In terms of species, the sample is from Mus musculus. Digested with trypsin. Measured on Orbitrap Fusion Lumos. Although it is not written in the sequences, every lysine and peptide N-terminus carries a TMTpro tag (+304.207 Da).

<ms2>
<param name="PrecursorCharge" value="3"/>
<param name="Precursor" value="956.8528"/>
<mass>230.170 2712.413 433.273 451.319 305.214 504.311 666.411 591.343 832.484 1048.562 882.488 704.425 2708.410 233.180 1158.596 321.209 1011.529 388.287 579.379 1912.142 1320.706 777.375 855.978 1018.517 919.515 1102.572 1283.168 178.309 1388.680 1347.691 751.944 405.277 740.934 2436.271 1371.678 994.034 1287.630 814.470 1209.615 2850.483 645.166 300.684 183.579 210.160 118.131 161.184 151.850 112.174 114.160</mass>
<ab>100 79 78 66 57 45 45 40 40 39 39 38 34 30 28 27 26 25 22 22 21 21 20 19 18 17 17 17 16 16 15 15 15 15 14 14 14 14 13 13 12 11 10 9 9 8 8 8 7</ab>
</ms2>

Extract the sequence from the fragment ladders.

In neutral form, the 3+ precursor at m/z 956.8528 has a mass of 2867.537 Da.

Take water plus a proton (19.018) as the start and read the y series from the C-terminus:
y1 451.319: +432.301 = K(+304.21)
y2 579.379: +128.060 = Q
y3 666.411: +87.032 = S
y5 882.488: +216.077 = maybe C + L/I, or D + T, or E + S; order not shown
y6 1011.529: +129.041 = E
y7 1158.596: +147.067 = F
y8 1287.630: +129.034 = E
y9 1388.680: +101.050 = T
y ion 2436.271: +1047.591 = a gap of unknown composition
Between the last y ion and the whole peptide (MH+): 432.27 = Q with the terminal +304.21

We read the b series from the N-terminus, starting from a proton (1.007):
b1 433.273: +432.266 = Q with the terminal +304.21
b2 504.311: +71.038 = A
b3 591.343: +87.032 = S
b4 704.425: +113.082 = L/I
b5 832.484: +128.059 = Q
b6 919.515: +87.031 = S
b7 1048.562: +129.047 = E

Given the precursor mass, the b ion at 1048.562 and the y ion at 1388.680 break bonds that are 432.31 apart: K(+304.21)

Combined: QASLQSEKTEFE[216.077 Da]SQK. These steps give only the mass of each gap. Any L could be I.

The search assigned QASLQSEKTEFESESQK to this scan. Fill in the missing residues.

SE accounts for the 216.077 gap (calc. 216.075).
Whole peptide: calculated 2867.533 Da, measured 2867.537.

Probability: 0.99
Fragment ions: {"whole tag": 305.214, "a1": 405.277, "b1": 433.273, "y1": 451.319, "b2": 504.311, "y2": 579.379, "b3": 591.343, "y3": 666.411, "b4": 704.425, "b8++": 740.934, "b5-H2O": 814.470, "b5": 832.484, "b10++": 855.978, "y5": 882.488, "b6": 919.515, "b12++": 994.034, "y6": 1011.529, "b7": 1048.562, "y7": 1158.596, "b16++": 1209.615, "y8": 1287.630, "y9": 1388.680, "y16": 2436.271}